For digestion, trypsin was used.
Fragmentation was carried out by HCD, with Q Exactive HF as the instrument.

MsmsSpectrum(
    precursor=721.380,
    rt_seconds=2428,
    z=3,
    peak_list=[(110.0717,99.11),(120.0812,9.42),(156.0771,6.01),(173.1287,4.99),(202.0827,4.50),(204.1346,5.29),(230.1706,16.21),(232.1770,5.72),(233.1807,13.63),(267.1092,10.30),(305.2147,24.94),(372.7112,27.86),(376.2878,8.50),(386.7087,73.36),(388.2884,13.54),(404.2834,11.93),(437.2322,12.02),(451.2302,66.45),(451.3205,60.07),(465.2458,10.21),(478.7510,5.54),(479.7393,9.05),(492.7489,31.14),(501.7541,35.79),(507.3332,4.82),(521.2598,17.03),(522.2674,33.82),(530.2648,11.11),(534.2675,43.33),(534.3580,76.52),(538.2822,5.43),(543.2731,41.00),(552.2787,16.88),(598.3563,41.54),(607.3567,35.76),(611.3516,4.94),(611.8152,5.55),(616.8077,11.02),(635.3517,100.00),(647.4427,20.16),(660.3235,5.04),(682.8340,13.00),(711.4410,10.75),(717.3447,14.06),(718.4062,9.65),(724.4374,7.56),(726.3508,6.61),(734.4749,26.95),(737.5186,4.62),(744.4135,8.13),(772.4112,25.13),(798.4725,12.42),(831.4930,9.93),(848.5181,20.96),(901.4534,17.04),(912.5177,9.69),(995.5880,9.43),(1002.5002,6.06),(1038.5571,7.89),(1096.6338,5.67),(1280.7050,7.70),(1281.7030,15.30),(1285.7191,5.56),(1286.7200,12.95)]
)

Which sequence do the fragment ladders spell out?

The neutral mass calculated from the precursor m/z 721.380 and charge 3+ is 2161.118 Da.

Take water plus a proton (19.018) as the start and read the y series from the C-terminus:
y1 451.3205: +432.3027 = K(+304.21)
y2 598.3563: +147.0358 = M(+15.99)
y3 711.4410: +113.0847 = L/I
y4 798.4725: +87.0315 = S
y5 912.5177: +114.0452 = N
Difference between MH+ and the last y ion: 1249.61 = an open gap

b ladder as read from the N-terminus, with a proton (1.007) as the base:
b1 465.2458: +464.2385 = C(+57.02) with the terminal +304.21
b2 522.2674: +57.0216 = G
b3 635.3517: +113.0843 = L/I
b4 772.4112: +137.0595 = H
b5 901.4534: +129.0422 = E
b6 1002.5002: +101.0468 = T

From b 1002.5002, y 912.5177 and the neutral mass: 248.11 = a gap consistent with F + T

Result: (tmtpro)-C(cam)GLHET[248.11]NSLM(ox)K(tmtpro), incomplete where a mass is shown. Mass does not tell L from I, so L stands for either.

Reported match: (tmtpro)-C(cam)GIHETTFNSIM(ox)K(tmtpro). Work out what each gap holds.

The gap of 248.11 is TF, calculated 248.116.
Its calculated mass is 2161.116 Da, and the precursor gives 2161.118.

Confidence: 99%
Identified fragments: 635.3517 (b3), 110.0717 (imm H), 534.3580 (y2-CH4SO), 386.7087 (b4(2+)), 451.2302 (b5(2+)), 451.3205 (y1), 598.3563 (y2), 543.2731 (b7-H2O(2+)), 501.7541 (b6(2+)), 607.3567 (a3), 522.2674 (b2), 492.7489 (b6-H2O(2+)), 734.4749 (y4-CH4SO), 772.4112 (b4), 305.2147 (whole tag), 848.5181 (y5-CH4SO), 647.4427 (y3-CH4SO), 901.4534 (b5), 552.2787 (b7(2+)), 717.3447 (b10-H2O(2+)), 682.8340 (b9(2+)), 798.4725 (y4), 616.8077 (b8-H2O(2+)), 711.4410 (y3), 267.1092 (HE internal), 465.2458 (b1), 912.5177 (y5), 995.5880 (y6-CH4SO), 120.0812 (imm F), 744.4135 (a4), 726.3508 (b10(2+)), 1002.5002 (b6), 1096.6338 (y7-CH4SO), 202.0827 (NS internal)